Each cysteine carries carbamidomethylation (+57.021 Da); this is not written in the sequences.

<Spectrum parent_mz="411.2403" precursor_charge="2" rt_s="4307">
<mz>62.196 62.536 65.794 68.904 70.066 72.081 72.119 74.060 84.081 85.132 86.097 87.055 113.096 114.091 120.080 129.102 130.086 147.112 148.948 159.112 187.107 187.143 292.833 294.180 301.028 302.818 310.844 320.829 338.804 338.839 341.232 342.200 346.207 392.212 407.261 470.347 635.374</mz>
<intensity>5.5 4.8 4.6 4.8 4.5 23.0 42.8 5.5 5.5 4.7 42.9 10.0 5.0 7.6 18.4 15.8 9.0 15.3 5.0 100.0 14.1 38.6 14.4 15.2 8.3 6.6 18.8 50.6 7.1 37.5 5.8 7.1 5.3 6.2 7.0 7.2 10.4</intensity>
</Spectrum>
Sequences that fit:
- SVLDLFK	99%
Modified residues: none
Formula: C39H64N8O11
Mass error: -4.1 ppm
Stretches of unproven order: S1-V2, L3-D4
Marked peaks:
72.08  immonium V
84.08  immonium K-NH3
86.10  immonium L/I
120.08  immonium F
129.10  y_1-H2O
130.09  y_1-NH3
147.11  y_1
159.11  a_2
187.11  b_2
294.18  y_2
342.20  internal-LDL
407.26  y_3
635.37  y_5

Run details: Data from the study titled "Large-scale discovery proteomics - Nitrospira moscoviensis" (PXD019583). organism=Nitrospira moscoviensis. Experimental condition: run type: fraction series; strain: M-1; genome: NZ_CP011801.1; material: cells; medium: NOB mineral salts medium with nitrite; setting: membrane bioreactor, steady state; extract: soluble protein fraction, high pH reversed-phase fractionated; fraction: high pH fraction 8. Proteolysis was carried out with trypsin. The instrument was Q Exactive.